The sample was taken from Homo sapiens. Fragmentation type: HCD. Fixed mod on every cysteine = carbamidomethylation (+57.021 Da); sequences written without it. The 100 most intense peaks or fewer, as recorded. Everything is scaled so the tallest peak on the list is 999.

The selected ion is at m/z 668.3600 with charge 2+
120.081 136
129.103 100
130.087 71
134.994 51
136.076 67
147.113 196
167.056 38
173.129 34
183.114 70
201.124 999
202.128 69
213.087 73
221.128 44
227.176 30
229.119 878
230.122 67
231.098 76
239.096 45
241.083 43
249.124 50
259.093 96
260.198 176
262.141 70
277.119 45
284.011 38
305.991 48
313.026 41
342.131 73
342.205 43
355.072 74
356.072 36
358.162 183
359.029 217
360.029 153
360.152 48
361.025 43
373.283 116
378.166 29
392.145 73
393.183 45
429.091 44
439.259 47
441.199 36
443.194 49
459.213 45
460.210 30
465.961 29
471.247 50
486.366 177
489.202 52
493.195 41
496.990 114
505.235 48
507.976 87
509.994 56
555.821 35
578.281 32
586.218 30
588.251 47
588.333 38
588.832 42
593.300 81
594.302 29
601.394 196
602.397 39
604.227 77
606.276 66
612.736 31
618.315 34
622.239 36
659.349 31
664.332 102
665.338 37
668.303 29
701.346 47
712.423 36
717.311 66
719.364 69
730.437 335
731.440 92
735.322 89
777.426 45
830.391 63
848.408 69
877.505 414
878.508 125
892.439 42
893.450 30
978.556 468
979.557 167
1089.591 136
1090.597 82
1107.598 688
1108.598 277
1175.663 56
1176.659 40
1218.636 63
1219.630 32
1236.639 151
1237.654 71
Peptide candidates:
#1 VEETFEDLLLK | confident
PTMs: none
Formula: C61H98N12O21
Monoisotopic mass: 1334.6969 Da
Precursor mass error: +6.4 ppm
Intensity explained: 73%
Protein match: Zinc finger C3H1 domain-containing protein (ZFC3H1, O60293)
Position in protein: 221-231
Taxon: Homo sapiens
Observed mass: 1334.705 Da
Order taken from the database: none
Fragment annotation:
  147.113 y1
  260.198 y2
  373.283 y3
  486.366 y4
  601.394 y5
  730.437 y6
  877.505 y7
  439.259 y7²⁺
  978.556 y8
  1107.598 y9
  1236.639 y10
  229.119 b2
  358.162 b3
  459.213 b4
  606.276 b5
  735.322 b6
  129.103 y1-H2O
  130.087 y1-NH3
  712.423 y6-H2O
  1089.591 y9-H2O
  1218.636 y10-H2O
  441.199 b4-H2O
  717.311 b6-H2O
  201.124 a2
  578.281 a5
  659.349 parent-H2O²⁺
  213.087 internal ET-H2O
  221.128 internal TF-CO
  227.176 internal LL
  231.098 internal ET
  241.083 internal EE-H2O
  249.124 internal TF
  259.093 internal EE
  277.119 internal FE
  342.205 internal DLL
  378.166 internal ETF
  392.145 internal FED
  471.247 internal EDLL
  493.195 internal TFED
  505.235 internal FEDL
  120.081 imm(F)
  202.128 a2 13C
  230.122 b2 13C
  602.397 y5 13C
  731.440 y6 13C
  878.508 y7 13C
  979.557 y8 13C
  1090.597 y9-H2O 13C
  1108.598 y9 13C
  1219.630 y10-H2O 13C